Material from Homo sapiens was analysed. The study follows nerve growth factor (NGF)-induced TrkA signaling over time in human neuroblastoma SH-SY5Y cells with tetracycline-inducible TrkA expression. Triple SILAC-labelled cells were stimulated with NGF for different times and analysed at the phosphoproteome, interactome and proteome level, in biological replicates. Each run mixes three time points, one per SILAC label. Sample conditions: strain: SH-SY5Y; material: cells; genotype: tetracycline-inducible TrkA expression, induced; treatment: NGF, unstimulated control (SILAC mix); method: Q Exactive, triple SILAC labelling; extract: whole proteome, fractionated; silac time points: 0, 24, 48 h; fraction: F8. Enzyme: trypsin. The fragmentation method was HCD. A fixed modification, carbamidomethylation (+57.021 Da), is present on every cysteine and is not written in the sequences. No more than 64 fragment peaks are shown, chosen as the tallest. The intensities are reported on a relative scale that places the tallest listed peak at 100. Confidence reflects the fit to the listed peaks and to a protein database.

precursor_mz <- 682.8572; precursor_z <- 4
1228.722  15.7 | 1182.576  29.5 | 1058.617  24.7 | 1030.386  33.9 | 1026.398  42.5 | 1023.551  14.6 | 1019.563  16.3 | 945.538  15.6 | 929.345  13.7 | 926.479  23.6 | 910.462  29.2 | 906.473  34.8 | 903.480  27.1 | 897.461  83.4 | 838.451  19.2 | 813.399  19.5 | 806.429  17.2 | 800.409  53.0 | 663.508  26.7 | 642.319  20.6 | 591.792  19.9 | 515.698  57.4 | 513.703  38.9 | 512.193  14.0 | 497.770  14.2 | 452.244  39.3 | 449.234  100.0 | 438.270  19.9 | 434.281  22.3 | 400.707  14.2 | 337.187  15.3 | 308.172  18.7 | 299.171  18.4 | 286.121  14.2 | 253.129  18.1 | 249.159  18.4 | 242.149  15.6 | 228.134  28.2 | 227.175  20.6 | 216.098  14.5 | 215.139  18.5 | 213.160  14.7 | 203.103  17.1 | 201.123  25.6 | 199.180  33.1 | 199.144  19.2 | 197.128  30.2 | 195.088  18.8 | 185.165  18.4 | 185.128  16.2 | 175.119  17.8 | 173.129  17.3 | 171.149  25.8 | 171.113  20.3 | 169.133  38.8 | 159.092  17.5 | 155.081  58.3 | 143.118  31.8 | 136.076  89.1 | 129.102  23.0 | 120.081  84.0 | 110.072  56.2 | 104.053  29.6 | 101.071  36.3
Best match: AVQGGGATPVVGAVQGPVPGMPPMTQAPR as its M+1 isotope [90%]
Molecular formula: C118H195N35O35S2
Calculated mass: 2726.3996 Da
Backbone bonds with an ion: 7 of 28
Source protein: U1 small nuclear ribonucleoprotein A (SNRPA, P09012)
Protein positions: 124-152
Assigned peaks:
- 101.071: Imm-Q
- 104.053: Imm-M
- 143.118: a2
- 171.113: b2
- 175.119: y1
- 228.134: int VGA
- 286.121: int PGM
- 299.171: b3
- 400.707: y7^2
- 449.234: y8^2
- 591.792: y11^2
- 642.319: b8
- 800.409: y7
- 897.461: y8
- 1182.576: y11